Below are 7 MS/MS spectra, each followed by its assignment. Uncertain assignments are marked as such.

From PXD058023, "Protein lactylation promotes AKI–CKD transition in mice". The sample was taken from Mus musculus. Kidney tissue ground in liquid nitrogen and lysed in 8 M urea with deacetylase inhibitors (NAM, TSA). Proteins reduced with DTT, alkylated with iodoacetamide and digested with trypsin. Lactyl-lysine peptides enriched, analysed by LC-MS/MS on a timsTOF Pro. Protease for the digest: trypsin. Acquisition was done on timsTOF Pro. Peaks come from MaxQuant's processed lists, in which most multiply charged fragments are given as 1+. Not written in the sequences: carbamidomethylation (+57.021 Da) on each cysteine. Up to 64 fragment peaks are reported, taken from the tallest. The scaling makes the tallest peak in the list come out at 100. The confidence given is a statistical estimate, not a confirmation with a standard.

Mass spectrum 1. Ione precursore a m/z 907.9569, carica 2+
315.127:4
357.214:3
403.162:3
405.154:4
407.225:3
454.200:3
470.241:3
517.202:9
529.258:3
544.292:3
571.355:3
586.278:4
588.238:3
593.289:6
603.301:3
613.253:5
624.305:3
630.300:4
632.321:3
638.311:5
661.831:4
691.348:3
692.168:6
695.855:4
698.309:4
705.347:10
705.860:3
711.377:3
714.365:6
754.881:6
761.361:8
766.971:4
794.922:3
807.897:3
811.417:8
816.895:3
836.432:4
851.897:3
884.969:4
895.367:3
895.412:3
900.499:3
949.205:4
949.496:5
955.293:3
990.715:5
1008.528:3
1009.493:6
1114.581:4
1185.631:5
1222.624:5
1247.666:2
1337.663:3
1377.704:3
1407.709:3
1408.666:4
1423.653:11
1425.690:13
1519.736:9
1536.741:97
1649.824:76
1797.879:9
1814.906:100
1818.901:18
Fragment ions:
315.127  DAQ internal
403.162  b3
407.225  y3
517.202  b4
529.258  K(hib)DAQ internal
593.289  y5
603.301  b10-NH3^2
630.300  b5
695.855  b12-H2O^2
816.895  b14-NH3^2
895.412  b8
1114.581  y9
1185.631  y10
1222.624  b10
1337.663  b11
1408.666  b12
1519.736  b13-NH3
1536.741  b13
1649.824  b14
1814.906  prec
Leading candidate: LCENIAGHLK(hib)DAQLF
Assignment confidence: strong, 90%
Formula: C80H127N21O25S
Explained intensity: 62%
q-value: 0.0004
Neutral mass: 1813.899 Da
Stretches of unproven order: L1-E3, G7-H8, L9-K10

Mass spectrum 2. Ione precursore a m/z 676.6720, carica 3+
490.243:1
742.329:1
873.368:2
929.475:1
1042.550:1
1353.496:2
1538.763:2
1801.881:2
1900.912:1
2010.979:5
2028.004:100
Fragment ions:
490.243  y4
742.329  y6
873.368  y7
929.475  b7
1042.550  b8
1538.763  b12
2028.004  prec
Leading candidate: K(hib)DGEWKVLIMDHPSMR
Assignment confidence: very weak, 25%
Close rivals: KDGEWK(hib)VLIMDHPSMR - very weak, 10%
Neutral mass: 2026.994 Da

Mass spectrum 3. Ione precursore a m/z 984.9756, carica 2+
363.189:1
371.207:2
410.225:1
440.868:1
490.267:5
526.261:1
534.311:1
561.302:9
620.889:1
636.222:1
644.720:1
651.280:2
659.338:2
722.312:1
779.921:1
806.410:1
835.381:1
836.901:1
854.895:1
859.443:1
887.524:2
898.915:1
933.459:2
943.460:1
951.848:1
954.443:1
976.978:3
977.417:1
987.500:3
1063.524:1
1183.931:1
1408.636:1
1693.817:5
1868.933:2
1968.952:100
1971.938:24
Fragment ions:
363.189  y3
490.267  b3
561.302  b4
651.280  y5
722.312  y6
1063.524  b8
1408.636  y12
1693.817  y14
1968.952  prec
Leading candidate: FQK(hib)APFEEIAAQCESK
Assignment confidence: weak, 40%
Neutral mass: 1967.937 Da

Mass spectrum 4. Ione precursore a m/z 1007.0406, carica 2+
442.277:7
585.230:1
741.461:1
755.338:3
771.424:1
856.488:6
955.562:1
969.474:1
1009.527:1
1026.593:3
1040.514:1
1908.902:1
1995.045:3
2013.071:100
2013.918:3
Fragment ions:
442.277  y4
585.230  b5-H2O
741.461  y7
755.338  b7-H2O
856.488  y8
955.562  y9
969.474  b8-H2O
1026.593  y10
1040.514  b9-H2O
2013.071  prec
Leading candidate: EPM(ox)QTGIK(hib)AVDSLVPIGR
Assignment confidence: very weak, 30%
Close rivals: EPM(ox)QTGLK(hib)AVDSLVPIGR - very weak, 10%
Neutral mass: 2012.067 Da

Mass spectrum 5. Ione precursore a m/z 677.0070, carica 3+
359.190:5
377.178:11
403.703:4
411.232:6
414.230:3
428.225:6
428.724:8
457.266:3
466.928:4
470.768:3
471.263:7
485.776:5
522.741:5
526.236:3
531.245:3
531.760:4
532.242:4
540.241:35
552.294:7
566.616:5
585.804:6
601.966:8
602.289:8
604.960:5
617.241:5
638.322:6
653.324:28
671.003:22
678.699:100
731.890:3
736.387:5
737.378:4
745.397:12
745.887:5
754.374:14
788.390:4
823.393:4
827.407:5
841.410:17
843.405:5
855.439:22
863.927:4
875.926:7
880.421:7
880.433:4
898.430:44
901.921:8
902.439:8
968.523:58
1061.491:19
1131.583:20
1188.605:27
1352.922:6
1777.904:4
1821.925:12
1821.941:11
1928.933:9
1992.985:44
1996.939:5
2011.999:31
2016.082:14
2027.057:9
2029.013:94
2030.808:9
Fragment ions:
359.190  GSTL internal
377.178  y3
428.225  b6^2
457.266  K(hib)EI internal
522.741  y9-NH3^2
531.245  y9^2
540.241  y4
585.804  b9-H2O^2
638.322  b10^2
653.324  y5
671.003  prec-H2O^3
736.387  b12-H2O^2
745.397  b12^2
754.374  y6
841.410  y7
855.439  b6
863.927  y14-H2O^2
875.926  b14-NH3^2
880.421  y8-H2O
898.430  y8
968.523  b7
1061.491  y9
1131.583  b8
1188.605  b9
2029.013  prec
Leading candidate: FHVQK(hib)EIYGSTLYDSR
Assignment confidence: strong, 90%
Formula: C92H137N23O29
Explained intensity: 55%
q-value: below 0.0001
Neutral mass: 2027.999 Da
Stretches of unproven order: F1-E6, D14-R16

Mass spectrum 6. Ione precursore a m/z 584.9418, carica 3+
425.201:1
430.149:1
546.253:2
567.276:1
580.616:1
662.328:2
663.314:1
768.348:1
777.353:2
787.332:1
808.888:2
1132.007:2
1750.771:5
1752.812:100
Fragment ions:
546.253  b8^2
662.328  y5
777.353  y6
1752.812  prec
Leading candidate: HCDK(hib)LHVDPENFR
Assignment confidence: weak, 40%
Neutral mass: 1751.804 Da

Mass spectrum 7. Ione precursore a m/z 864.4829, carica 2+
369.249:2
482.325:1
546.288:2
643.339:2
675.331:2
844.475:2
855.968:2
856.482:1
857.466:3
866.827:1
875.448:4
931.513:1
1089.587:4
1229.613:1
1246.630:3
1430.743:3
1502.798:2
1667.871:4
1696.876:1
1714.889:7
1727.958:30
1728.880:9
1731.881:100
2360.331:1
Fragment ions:
369.249  b4
482.325  b5
844.475  y7
855.968  prec-NH3^2
931.513  y8
1229.613  y12-NH3
1246.630  y12
1430.743  y14
1727.958  prec
Leading candidate: LLAALGGNSSPSAK(hib)DIK
Assignment confidence: very weak, 30%
Close rivals: LLAALGGNSSPSAKDIK(hib) - very weak, 5%
Neutral mass: 1726.951 Da